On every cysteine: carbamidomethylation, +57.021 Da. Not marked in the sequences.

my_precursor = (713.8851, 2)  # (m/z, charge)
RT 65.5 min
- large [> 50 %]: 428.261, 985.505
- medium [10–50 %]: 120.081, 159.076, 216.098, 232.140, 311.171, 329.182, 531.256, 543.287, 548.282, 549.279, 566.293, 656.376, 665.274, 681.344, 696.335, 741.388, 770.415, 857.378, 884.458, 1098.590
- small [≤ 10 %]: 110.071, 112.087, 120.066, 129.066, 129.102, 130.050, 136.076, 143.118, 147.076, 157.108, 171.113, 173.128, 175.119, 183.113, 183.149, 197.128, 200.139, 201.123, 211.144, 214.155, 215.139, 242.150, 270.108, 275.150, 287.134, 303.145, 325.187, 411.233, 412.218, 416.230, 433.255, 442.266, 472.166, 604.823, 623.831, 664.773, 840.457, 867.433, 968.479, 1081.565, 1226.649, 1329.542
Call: LSQITNNIDPVGR
Match probability: 99%
Elemental formula: C60H103N19O21
Explained intensity: 54%
Bonds covered: 10 of 12
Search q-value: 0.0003
Neutral mass: 1425.756 Da
Order not shown by the fragments: L1-S2, P10-V11
Identified fragments: imm. R-NH3 at 112.087 | y1-H2O at 157.108 | a2 at 173.128 | y1 at 175.119 | b2-H2O at 183.113 | int(PV) at 197.128 | b2 at 201.123 | int(QI-CO) at 214.155 | int(IT) at 215.139 | int(SQ) at 216.098 | y2 at 232.140 | int(QI) at 242.150 | b3-H2O at 311.171 | b3 at 329.182 | y4-NH3 at 411.233 | y4 at 428.261 | b4 at 442.266 | y5 at 543.287 | y11-H2O^2 at 604.823 | y6 at 656.376 | y7 at 770.415 | y8-NH3 at 867.433 | y8 at 884.458 | y9-NH3 at 968.479 | y9 at 985.505 | y10-NH3 at 1081.565 | y10 at 1098.590 | y11 at 1226.649

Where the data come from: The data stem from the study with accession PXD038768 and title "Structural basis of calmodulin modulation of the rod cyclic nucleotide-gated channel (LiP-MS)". Sample from Bos taurus. Limited proteolysis coupled to mass spectrometry (LiP-MS) was used to map structural changes in the rod cyclic nucleotide-gated channel when it binds calmodulin, directly in native bovine rod outer segment membranes. Membrane suspensions were incubated with increasing amounts of calmodulin (0-3 ug) and briefly digested with proteinase K (LiP), or mock-treated with water as trypsin-only controls, in quadruplicates. Recorded for this sample: material: rod outer segment membranes. Digestion was done with trypsin. Instrument: Orbitrap Exploris 480; fragmentation: HCD.